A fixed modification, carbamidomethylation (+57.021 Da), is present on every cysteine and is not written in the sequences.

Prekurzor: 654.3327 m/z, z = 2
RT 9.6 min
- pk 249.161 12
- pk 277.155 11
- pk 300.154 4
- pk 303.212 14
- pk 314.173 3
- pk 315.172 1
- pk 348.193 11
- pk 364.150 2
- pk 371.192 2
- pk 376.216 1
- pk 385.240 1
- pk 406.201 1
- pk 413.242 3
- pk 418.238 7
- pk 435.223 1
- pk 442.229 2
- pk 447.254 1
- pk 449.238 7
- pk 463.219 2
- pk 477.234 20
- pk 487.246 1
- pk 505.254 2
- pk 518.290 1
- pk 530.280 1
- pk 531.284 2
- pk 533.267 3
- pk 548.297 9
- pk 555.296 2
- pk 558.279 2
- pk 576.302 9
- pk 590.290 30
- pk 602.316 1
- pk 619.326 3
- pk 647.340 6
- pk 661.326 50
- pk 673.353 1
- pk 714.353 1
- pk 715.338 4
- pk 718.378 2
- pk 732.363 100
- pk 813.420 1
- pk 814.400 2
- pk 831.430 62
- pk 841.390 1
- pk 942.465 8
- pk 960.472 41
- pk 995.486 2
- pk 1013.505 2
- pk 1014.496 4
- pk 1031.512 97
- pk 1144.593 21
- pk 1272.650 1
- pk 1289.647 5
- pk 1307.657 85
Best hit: YLAEVAAGDDK[+27.9949]K
Probability correct: 90%
Formula: C57H90N14O21 | Calculated mass: 1306.6405 Da | Intensity explained: 89% | Cleavages seen: 9 of 11 | Protein's organism: Mus musculus | Residues the ladder does not order: D10-K12
Identified fragments:
249.161 a2
277.155 b2
314.173 int LAE
348.193 b3
413.242 int LAEV
418.238 y3
477.234 b4
533.267 y4
576.302 b5
590.290 y5
647.340 b6
661.326 y6
714.353 y7-H2O
715.338 y7-NH3
718.378 b7
732.363 y7
813.420 y8-H2O
814.400 y8-NH3
831.430 y8
942.465 y9-H2O
960.472 y9
1013.505 y10-H2O
1014.496 y10-NH3
1031.512 y10
1144.593 y11
1307.657 parent

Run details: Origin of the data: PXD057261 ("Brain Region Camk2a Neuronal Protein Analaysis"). Derived from Mus musculus. Sample conditions: extract: BONCAT-labelled protein enrichment (DBCO beads). Proteolytic enzyme: trypsin. Acquisition was done on timsTOF Pro.